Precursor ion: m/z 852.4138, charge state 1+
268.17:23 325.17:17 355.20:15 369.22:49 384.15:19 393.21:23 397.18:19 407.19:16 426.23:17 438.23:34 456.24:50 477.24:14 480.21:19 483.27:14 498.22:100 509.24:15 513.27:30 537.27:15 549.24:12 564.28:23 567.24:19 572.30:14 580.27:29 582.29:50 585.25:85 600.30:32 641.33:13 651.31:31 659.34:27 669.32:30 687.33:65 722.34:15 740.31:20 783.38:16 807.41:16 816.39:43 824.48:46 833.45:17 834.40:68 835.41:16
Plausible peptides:
* GPLSTGSSF	99%
Elemental formula: C37H57N9O14 | Theoretical neutral mass: 851.4025 Da | Matched intensity: 58% | Taxon: Homo sapiens | Observed mass: 851.407 Da | Residues whose order the peaks leave open: G1-L3
Identified fragments:
268.17 23 b3
325.17 17 unassigned
355.20 15 b4
369.22 49 unassigned
384.15 19 unassigned
393.21 23 unassigned
397.18 19 unassigned
407.19 16 unassigned
426.23 17 unassigned
438.23 34 b5-H2O
456.24 50 b5
477.24 14 unassigned
480.21 19 y5-H2O
483.27 14 unassigned
498.22 100 y5
509.24 15 unassigned
513.27 30 b6
537.27 15 unassigned
549.24 12 unassigned
564.28 23 unassigned
567.24 19 y6-H2O
572.30 14 a7
580.27 29 unassigned
582.29 50 b7-H2O
585.25 85 y6
600.30 32 b7
641.33 13 unassigned
651.31 31 unassigned
659.34 27 a8
669.32 30 b8-H2O
687.33 65 b8
722.34 15 unassigned
740.31 20 unassigned
783.38 16 unassigned
807.41 16 unassigned
816.39 43 unassigned
824.48 46 unassigned
833.45 17 unassigned
834.40 68 prec-H2O
835.41 16 prec-H2O M+1

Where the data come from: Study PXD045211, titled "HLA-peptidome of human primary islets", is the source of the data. Material from Homo sapiens was analysed. Islets lysed by bead beating in IGEPAL buffer; HLA-I complexes immunoprecipitated with W6/32 beads, peptides acid-eluted, 5 kDa filtered, C18 cleaned; nanoElute Aurora C18 60 min gradient on timsTOF SCP, DDA-PASEF. The sample: material: pancreatic islets; clinical group: non-diabetic donor; treatment: none (untreated); extract: HLA class I-bound peptides (W6/32 immunoprecipitation). No protease digestion was performed before the peptides were measured. Data acquired on timsTOF SCP.